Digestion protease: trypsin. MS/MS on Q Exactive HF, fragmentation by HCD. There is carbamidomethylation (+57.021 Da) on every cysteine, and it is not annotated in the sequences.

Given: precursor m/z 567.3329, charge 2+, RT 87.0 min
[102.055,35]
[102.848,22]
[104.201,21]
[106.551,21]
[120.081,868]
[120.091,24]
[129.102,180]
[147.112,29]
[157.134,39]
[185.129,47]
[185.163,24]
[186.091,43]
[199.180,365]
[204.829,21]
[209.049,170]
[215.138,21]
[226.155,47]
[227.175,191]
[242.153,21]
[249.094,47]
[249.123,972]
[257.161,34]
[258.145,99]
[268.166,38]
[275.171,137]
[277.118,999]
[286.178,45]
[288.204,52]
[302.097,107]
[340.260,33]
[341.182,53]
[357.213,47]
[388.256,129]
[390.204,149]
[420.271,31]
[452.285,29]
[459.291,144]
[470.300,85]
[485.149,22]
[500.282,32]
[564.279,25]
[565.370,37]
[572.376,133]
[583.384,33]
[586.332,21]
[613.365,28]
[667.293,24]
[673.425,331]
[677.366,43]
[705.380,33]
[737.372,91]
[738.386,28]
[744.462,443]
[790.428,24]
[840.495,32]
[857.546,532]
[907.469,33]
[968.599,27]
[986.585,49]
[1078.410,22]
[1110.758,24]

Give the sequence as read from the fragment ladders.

The precursor appears at m/z 567.3329 with charge 2+; its neutral mass is 1132.651 Da.

The y-ion series, read from the C-terminus, with a start of 19.018 (water plus a proton):
y1 147.112: +128.094 = K
y2 275.171: +128.059 = Q
y3 388.256: +113.085 = L/I
y4 459.291: +71.035 = A
y5 572.376: +113.085 = L/I
y6 673.425: +101.049 = T
y7 744.462: +71.037 = A
y8 857.546: +113.084 = L/I
y9 986.585: +129.039 = E
Delta mass, final y ion to intact peptide (MH+): 147.07 = F

Here is the b series, read from the N-terminus and starting from a proton (1.007):
b2 277.118: +276.111 = a gap that could be E + F
b3 390.204: +113.086 = L/I

Answer: the peptide is FELATLAIQK, with calculated mass 1132.649 Da. Telling L from I takes more than these masses.

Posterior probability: 99%
Peak assignments:
mz,ion
102.055,E immonium
120.081,F immonium
129.102,y1-18
147.112,y1
157.134,int(LA-28)
185.129,int(LA)
215.138,int(TL)
249.123,a2
257.161,y2-18
258.145,y2-17
268.166,int(LAT-18)
275.171,y2
277.118,b2
286.178,int(LAT)
357.213,int(ATLA)
388.256,y3
390.204,b3
420.271,y8-18(2+)
459.291,y4
572.376,y5
673.425,y6
744.462,y7
857.546,y8
986.585,y9